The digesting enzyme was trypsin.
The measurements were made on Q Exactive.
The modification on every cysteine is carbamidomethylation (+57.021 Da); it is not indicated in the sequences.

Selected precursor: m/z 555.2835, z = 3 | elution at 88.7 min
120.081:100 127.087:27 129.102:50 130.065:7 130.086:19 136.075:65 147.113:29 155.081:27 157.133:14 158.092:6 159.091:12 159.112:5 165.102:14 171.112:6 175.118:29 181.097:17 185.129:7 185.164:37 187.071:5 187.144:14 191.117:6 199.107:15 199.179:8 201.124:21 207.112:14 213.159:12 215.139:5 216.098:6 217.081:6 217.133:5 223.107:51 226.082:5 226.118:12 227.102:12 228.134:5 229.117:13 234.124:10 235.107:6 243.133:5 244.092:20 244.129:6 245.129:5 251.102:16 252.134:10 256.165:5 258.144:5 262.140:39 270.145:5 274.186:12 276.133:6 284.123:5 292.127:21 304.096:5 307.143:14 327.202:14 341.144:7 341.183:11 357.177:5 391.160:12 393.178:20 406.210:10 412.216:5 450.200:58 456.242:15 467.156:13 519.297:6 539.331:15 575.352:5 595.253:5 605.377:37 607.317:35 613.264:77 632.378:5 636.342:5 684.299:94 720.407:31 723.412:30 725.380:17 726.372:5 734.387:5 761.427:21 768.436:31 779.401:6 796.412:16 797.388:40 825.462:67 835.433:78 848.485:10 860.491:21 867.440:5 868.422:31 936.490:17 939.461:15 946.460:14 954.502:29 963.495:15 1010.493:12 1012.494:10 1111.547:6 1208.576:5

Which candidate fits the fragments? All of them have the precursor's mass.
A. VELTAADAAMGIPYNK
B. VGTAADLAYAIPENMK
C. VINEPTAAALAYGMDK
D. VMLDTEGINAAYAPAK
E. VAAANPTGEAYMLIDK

The answer is C, VINEPTAAALAYGMDK.

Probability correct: 99%
Annotated peaks: 147.11 [y1], 262.14 [y2], 393.18 [y3], 450.20 [y4], 613.26 [y5], 684.30 [y6], 797.39 [y7], 868.42 [y8], 939.46 [y9], 1010.49 [y10], 1111.55 [y11], 1208.58 [y12], 213.16 [b2], 327.20 [b3], 456.24 [b4], 725.38 [b7], 796.41 [b8], 867.44 [b9], 129.10 [y1-H2O], 130.09 [y1-NH3], 244.13 [y2-H2O], 595.25 [y5-H2O], 636.34 [b6-H2O], 779.40 [b8-NH3], 185.16 [a2], 252.13 [int. PTA-H2O], 256.17 [int. AAL], 270.15 [int. PTA], 292.13 [int. AYG], 304.10 [int. GMD], 341.14 [int. NEP], 341.18 [int. PTAA], 357.18 [int. INE], 412.22 [int. PTAAA], 467.16 [int. YGMD], 136.08 [immonium Y]